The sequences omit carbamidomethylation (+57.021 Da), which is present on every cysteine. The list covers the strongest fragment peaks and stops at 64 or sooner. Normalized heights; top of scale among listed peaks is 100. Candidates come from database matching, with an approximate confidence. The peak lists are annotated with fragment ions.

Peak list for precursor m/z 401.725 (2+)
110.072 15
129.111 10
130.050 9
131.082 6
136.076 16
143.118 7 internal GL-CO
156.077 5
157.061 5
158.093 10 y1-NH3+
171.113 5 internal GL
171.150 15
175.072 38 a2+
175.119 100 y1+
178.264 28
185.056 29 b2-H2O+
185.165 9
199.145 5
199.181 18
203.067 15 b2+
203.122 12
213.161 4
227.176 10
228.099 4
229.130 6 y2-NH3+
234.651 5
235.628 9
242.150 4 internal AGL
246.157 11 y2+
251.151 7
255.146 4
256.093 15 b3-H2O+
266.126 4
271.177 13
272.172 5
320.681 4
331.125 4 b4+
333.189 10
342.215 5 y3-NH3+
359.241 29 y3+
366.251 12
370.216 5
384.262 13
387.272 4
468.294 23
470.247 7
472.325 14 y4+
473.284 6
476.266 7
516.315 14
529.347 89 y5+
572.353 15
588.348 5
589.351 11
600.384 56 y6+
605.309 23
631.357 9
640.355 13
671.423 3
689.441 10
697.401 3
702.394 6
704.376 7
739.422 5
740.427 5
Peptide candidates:
1) DSAGLLAR (99%)
Calculated mass: 801.4345 Da | Matched intensity: 50% | From protein: D-mannonate oxidoreductase protein (uxuB, Q2KE21) | Position in protein: 107-114 | Organism: Rhizobium etli | Neutral mass: 801.435 Da
Apparently also in the isolation window: LLHQQGAIVGLHGTR/4 at m/z 400.73, with b2+ 227.18 | y3+ 333.19 | y4+ 470.25 | y6+ 640.36 | y7+ 739.42

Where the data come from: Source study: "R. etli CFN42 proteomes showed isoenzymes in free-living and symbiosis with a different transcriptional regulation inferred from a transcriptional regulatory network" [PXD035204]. Source species: Rhizobium etli CFN 42. Cells lysed in urea/CHAPS, reduced, alkylated with IAA, ethanol-precipitated, lysines chemically acetylated, trypsin-digested, SDC removed; nano-LC-MS/MS on Orbitrap, MaxQuant label-free identification. The digest was prepared with trypsin. The instrument was LTQ, and the fragmentation method was HCD.